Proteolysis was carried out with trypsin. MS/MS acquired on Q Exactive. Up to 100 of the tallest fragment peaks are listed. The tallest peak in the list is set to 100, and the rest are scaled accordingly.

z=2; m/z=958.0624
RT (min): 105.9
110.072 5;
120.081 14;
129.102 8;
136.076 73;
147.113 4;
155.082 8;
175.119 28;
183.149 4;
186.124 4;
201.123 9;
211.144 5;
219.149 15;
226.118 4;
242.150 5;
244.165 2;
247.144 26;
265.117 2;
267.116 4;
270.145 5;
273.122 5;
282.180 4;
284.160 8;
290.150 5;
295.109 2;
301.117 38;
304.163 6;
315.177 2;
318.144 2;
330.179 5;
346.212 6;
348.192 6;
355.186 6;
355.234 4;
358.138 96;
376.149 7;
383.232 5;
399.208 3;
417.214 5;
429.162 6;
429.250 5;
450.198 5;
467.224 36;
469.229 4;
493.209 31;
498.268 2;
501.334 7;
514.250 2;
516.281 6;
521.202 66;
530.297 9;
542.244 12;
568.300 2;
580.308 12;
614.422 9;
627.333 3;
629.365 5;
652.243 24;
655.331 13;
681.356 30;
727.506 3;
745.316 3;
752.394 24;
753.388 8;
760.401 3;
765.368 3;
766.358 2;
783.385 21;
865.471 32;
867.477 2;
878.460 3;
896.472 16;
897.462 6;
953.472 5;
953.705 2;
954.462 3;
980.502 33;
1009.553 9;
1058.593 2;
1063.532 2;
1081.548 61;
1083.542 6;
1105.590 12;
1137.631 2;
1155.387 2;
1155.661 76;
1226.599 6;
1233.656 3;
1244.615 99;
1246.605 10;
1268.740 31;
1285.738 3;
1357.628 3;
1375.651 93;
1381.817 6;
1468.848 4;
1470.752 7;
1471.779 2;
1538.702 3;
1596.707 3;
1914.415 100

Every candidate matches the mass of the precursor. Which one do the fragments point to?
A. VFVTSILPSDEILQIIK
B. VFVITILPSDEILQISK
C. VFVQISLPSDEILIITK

A

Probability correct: 0.99
Interpreted peaks: y10 = 1155.661; y11 = 1268.740; b2 = 247.144; a2 = 219.149; immonium F = 120.081; y5 = 614.422; y1-H2O = 129.102; y4 = 501.334; b3 = 346.212; y12 = 1381.817; b5-H2O = 516.281; b6-H2O = 629.365; b4-H2O = 429.250; y13 = 1468.848; y1 = 147.113; y6 = 727.506; y9 = 1058.593